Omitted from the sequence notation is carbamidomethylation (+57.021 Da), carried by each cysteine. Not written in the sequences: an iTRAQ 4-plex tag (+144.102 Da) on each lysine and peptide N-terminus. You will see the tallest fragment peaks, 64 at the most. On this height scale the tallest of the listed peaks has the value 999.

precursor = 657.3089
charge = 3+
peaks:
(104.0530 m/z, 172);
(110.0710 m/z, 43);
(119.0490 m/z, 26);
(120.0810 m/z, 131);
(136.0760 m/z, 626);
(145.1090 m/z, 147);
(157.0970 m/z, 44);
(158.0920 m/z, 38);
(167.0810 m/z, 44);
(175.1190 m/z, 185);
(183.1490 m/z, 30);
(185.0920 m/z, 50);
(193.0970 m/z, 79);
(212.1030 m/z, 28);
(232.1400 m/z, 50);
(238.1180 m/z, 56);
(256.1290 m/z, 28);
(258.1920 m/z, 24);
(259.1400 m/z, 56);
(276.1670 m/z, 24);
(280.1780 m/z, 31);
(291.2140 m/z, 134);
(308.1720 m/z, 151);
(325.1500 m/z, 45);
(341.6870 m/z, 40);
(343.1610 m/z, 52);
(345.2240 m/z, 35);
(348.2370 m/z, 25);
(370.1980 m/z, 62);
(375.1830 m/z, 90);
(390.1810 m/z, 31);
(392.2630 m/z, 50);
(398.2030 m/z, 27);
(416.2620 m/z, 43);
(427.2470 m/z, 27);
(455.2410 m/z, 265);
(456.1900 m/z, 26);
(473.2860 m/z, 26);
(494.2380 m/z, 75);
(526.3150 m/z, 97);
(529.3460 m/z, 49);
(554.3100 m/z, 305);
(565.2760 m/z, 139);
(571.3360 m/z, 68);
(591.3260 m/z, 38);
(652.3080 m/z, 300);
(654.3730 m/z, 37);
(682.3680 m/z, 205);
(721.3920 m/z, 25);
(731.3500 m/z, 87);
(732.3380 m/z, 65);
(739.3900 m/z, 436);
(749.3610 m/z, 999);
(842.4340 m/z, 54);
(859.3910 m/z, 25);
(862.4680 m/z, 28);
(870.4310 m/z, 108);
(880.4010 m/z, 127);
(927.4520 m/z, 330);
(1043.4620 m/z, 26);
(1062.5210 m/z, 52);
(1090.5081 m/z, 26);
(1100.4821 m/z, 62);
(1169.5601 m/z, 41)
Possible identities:
* YFVQGMGYMPSASMTR (99%)
Monoisotopic mass: 1968.9018 Da
Error: +1.6 ppm
Explained intensity: 84%
Cleavages seen: 14 of 15
Taxon: Mus musculus
Precursor neutral mass: 1968.905 Da
Order taken from the database: S13-M14
Fragment annotation: 104.0530: M immonium; 120.0810: F immonium; 136.0760: Y immonium; 145.1090: intact tag; 157.0970: int(PS-CO); 158.0920: y1-NH3; 167.0810: int(PS-H2O); 175.1190: y1; 185.0920: int(PS); 238.1180: int(PSA-H2O); 256.1290: int(PSA); 259.1400: y2-NH3; 276.1670: y2; 280.1780: a1; 308.1720: b1; 343.1610: int(PSAS); 375.1830: y7++; 390.1810: y3-NH3; 427.2470: a2; 455.2410: b2; 494.2380: y4; 526.3150: a3; 554.3100: b3; 565.2760: y5; 652.3080: y6; 654.3730: a4; 682.3680: b4; 731.3500: y7-H2O; 732.3380: y7-NH3; 739.3900: b5; 749.3610: y7; 842.4340: a6; 870.4310: b6; 880.4010: y8; 927.4520: b7; 1043.4620: y9; 1062.5210: a8; 1090.5081: b8; 1100.4821: y10

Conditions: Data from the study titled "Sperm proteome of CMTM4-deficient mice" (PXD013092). Sample organism: Mus musculus. Proteins were digested with trypsin. Measured on Q Exactive.